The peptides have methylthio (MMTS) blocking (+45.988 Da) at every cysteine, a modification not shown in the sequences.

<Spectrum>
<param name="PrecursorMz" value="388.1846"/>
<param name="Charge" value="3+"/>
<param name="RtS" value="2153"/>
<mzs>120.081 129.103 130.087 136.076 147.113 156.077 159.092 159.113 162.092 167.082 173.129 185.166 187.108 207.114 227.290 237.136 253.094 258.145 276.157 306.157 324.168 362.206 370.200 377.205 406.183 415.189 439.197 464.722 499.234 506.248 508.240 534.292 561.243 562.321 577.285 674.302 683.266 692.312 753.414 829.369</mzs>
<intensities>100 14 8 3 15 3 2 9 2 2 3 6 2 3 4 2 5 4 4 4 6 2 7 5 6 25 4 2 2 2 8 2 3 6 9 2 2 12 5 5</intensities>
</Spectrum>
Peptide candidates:
1. FSVHN[Deamidated]AETEK [99%]
Modifications: deamidation on N5; Mass error: +1.5 ppm; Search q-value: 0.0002
Labelled peaks: 147.11 is y1, 276.16 is y2, 377.21 is y3, 506.25 is y4, 577.29 is y5, 692.31 is y6, 829.37 is y7, 415.19 is y7 2+, 464.72 is y8 2+, 508.24 is y9 2+, 129.10 is y1-H2O, 130.09 is y1-NH3, 258.15 is y2-H2O, 674.30 is y6-H2O, 406.18 is y7-H2O 2+, 499.23 is y9-H2O 2+, 207.11 is a2, 159.11 is internal SV-CO, 187.11 is internal SV, 237.14 is internal VH, 253.09 is internal HN[Deamidated], 306.16 is internal SVH-H2O, 324.17 is internal SVH, 439.20 is internal SVHN[Deamidated], 120.08 is immonium F

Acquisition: Sample source (organism): Arabidopsis thaliana. Conditions of this sample: strain: Col-0; material: seedlings, 7-day-old; extract: streptavidin pull-down of biotinylated proteins, on-bead trypsin digest. Proteolytic enzyme: trypsin. Precursors were fragmented using HCD; instrument: Orbitrap Exploris 480.